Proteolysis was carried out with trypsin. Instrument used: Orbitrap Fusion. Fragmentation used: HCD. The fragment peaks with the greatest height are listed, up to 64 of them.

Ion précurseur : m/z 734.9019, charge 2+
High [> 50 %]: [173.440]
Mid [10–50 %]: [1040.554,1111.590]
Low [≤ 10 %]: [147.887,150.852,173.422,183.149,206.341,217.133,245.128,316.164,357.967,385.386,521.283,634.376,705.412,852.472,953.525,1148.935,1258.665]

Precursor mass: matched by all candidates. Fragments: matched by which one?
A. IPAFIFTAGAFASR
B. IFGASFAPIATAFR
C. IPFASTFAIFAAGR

Option C: IPFASTFAIFAAGR. Matched b and y ions by option: 2 for A, 0 for B and 8 for C.

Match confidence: secure
Fragment ions: a2 (183.149); internal-PFA (316.164); y5 (521.283); y6 (634.376); y7 (705.412); y8 (852.472); y9 (953.525); y10 (1040.554); y11 (1111.590); y12 (1258.665)